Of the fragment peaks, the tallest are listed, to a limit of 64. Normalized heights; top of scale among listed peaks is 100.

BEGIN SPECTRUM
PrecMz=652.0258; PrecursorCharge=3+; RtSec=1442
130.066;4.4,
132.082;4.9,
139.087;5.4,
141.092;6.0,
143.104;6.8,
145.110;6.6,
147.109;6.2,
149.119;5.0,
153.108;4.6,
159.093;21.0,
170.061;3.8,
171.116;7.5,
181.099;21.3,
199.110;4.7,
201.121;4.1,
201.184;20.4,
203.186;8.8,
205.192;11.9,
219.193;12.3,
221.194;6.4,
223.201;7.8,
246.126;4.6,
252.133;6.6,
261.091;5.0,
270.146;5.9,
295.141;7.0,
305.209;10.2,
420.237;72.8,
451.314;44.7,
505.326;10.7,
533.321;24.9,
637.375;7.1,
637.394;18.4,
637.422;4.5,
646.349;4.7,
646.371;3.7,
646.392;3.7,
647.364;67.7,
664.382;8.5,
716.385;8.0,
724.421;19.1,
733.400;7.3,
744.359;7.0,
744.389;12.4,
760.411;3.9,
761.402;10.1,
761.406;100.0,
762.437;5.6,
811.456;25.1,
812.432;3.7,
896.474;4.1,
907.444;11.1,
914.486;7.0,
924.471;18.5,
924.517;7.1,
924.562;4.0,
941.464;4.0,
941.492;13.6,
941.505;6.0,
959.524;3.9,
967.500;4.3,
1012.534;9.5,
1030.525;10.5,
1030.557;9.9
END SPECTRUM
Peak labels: imm(W) at 159.093 | int LS at 201.121 | int PTA-H2O at 252.133 | int PTA at 270.146 | cleaved tag at 305.209 | b1 at 420.237 | y1 at 451.314 | a2 at 505.326 | b2 at 533.321 | y2 at 637.394 | prec-NH3 3+ at 646.349 | b3 at 647.364 | y3 at 724.421 | b4 at 761.406 | y4 at 811.456 | b6-H2O at 941.505 | b7-H2O at 1012.534
ID: [iTRAQ8plex]-DLNNPTALSSWK[iTRAQ8plex] (0.99)
Theoretical neutral mass: 1953.0781 Da
Matched intensity: 56%
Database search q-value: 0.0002
Precursor neutral mass: 1953.056 Da

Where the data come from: The specimen is from Arachis hypogaea. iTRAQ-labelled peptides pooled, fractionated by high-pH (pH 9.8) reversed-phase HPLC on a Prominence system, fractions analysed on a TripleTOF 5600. Recorded for this sample: run type: fraction series; material: shell; extract: high-pH reversed-phase peptide fraction; itraq channels: mixed treatment conditions. Digestion enzyme: trypsin. For these measurements the instrument was TripleTOF 5600.